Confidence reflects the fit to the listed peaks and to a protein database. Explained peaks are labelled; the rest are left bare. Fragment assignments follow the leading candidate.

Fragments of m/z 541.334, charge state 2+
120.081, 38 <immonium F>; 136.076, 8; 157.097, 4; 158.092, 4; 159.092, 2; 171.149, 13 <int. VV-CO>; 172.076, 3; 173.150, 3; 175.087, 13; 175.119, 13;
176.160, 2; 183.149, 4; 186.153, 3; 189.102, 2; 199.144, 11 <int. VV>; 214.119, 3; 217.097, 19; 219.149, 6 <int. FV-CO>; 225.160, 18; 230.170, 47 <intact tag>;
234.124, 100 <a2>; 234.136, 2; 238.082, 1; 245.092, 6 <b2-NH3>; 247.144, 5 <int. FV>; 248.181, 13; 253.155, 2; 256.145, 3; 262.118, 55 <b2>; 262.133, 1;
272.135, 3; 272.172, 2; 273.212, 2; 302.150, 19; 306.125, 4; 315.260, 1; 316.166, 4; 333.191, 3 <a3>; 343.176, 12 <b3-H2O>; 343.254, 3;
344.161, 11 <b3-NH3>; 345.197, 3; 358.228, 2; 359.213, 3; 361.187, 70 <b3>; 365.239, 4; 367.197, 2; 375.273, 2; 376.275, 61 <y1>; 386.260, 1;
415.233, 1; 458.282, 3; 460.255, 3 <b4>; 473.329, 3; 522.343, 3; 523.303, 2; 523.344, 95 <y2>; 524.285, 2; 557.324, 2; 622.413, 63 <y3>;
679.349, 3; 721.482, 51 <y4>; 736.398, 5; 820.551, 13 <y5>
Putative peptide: NFVVVFK[TMT6plex] 98%
Modified residues: a TMT 6/10/11-plex tag on K7
Calculated mass: 1080.6535 Da
Matched intensity: 77%
Cleavages seen: 5 of 6
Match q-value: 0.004
From protein: Interferon-induced helicase C domain-containing protein 1 (IFIH1, Q9BYX4)
Position in protein: 986-992
Protein's organism: Homo sapiens
Observed mass: 1080.653 Da

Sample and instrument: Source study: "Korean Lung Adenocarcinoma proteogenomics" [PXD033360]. Sample from Homo sapiens. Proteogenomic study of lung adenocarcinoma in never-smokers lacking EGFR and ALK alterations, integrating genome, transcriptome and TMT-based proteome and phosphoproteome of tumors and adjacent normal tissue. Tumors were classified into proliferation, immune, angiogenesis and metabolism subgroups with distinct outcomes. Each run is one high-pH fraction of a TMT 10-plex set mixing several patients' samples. The sample: material: lung tissue; clinical group: never-smoker lung adenocarcinoma without EGFR or ALK alteration; extract: tryptic peptides, high-pH reversed-phase fraction, global proteome; fraction: 10. Cleavage enzyme: trypsin. Fragment spectra were generated by HCD and measured on Q Exactive.